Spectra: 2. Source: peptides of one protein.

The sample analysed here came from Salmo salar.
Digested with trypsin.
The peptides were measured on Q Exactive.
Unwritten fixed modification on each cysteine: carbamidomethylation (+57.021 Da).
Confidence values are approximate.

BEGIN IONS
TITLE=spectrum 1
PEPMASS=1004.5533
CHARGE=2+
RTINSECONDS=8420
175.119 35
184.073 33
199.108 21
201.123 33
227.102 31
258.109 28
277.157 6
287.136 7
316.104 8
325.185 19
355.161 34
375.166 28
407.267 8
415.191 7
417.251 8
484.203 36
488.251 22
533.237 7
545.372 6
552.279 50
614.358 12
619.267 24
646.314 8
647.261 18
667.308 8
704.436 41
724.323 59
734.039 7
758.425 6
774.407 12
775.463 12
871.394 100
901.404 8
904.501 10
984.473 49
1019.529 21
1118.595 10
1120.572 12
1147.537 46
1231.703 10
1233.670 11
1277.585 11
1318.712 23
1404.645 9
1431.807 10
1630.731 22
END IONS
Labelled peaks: y3 407.267, y6 704.436, y7 775.463, y8 904.501, y9 1019.529, y10 1118.595, y11 1231.703, y12 1318.712, y13 1431.807, y7-NH3 758.425, b4-H2O 325.185, b5-H2O 488.251
Peptide: AISAYALSLVDEAPSLFLK [0.99]

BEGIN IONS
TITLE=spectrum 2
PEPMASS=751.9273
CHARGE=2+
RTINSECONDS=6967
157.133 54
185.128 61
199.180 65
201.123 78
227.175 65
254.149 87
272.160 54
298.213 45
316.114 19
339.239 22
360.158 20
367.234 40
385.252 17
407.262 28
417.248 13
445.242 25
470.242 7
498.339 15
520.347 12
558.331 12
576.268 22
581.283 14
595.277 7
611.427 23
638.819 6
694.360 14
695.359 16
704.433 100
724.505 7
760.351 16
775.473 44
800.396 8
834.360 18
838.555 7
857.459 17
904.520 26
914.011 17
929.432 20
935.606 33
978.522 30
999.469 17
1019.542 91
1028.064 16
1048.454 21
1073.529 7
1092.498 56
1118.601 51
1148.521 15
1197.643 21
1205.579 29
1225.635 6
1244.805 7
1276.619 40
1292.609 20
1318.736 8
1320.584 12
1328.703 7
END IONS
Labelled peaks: y3 407.262, y4 520.347, y6 704.433, y7 775.473, y8 904.520, y9 1019.542, y10 1118.601, y12 1318.736, b2 185.128, b3 272.160, b4 385.252, b3-H2O 254.149, b4-H2O 367.234, b12-H2O 1225.635, a2 157.133, internal-LS 201.123, internal-DEA 316.114, internal-PSLF 445.242, internal-PSLFL 558.331
Peptide: ALSLVDEAPSLFLK [0.99]

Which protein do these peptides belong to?
Venom factor isoform X1 (LOC106592053, A0ABM3DZ83).